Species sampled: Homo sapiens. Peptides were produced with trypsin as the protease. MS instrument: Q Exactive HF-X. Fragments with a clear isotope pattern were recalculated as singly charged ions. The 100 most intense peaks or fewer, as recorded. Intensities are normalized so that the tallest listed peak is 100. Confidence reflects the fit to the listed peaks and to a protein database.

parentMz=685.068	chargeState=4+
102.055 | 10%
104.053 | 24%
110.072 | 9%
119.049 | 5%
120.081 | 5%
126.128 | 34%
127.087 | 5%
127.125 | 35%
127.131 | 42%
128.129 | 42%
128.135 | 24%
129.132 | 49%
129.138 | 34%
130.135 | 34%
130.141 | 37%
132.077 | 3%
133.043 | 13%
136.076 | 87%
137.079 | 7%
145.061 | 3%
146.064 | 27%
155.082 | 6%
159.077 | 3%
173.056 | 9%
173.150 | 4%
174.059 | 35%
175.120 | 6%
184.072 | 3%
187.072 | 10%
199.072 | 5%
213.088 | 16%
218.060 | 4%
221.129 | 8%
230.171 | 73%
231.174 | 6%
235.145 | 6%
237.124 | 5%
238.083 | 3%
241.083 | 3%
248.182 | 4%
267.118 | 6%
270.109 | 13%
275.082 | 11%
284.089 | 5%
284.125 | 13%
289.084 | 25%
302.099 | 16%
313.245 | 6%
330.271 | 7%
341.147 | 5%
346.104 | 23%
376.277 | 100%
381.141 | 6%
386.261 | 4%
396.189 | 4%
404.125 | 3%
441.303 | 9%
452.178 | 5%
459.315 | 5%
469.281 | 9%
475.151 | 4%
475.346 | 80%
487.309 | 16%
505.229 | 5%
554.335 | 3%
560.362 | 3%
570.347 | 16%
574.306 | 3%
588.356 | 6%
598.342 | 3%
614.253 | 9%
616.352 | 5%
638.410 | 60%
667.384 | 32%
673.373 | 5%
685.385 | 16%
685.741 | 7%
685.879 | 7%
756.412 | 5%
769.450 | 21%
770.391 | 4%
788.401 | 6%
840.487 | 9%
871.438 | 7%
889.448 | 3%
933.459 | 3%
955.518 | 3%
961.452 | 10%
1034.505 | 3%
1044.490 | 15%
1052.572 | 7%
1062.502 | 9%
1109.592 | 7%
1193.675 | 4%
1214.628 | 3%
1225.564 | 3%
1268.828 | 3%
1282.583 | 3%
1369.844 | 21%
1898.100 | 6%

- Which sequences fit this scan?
  #1 (ac)-MDGEEK(tmt)TYGGC(cam)EGPDAMYVK(tmt) (0.99)

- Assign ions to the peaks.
  y1 376.277
Y immonium 136.076
y2 475.346
cleaved tag 230.171
y3 638.410
reporter 129.132
reporter 127.131
reporter 128.129
reporter 130.141
b1 174.059
reporter 127.125
reporter 129.138
reporter 130.135
reporter 126.128
a1 146.064
b2 289.084
M immonium 104.053
reporter 128.135
b3 346.104
y4 769.450
internal EK(tmt) 487.309
internal DGE 302.099
internal EK(tmt)T-H2O 570.347
internal PD 213.088
b7-H2O 1044.490
internal GPD 270.109
C(cam) immonium 133.043
internal EGP 284.125
internal GGC(cam) 275.082
b6 961.452
E immonium 102.055
internal GE 187.072
y5 840.487
internal K(tmt)T-H2O 441.303
b7 1062.502
internal DG 173.056
y7 1052.572
Y immonium iso1 137.079
y8 1109.592
cleaved tag iso1 231.174
internal GP 155.082
internal EK(tmt)T 588.356
internal GPDA 341.147
internal DGE-H2O 284.089
internal GEEK(tmt) 673.373
internal GP-CO 127.087
internal K(tmt)T 459.315
internal EEK(tmt) 616.352
b4 475.151
internal GC(cam) 218.060
a6 933.459
b8 1225.564
y6 955.518
internal DG-CO 145.061
a7 1034.505
internal GGC(cam)E 404.125
internal EEK(tmt)-H2O 598.342
b9 1282.583
internal GE-CO 159.077

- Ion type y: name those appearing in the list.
  y1, y2, y3, y4, y5, y6, y7 and y8.

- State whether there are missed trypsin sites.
  Cleavage did not occur after K6; the total is 1.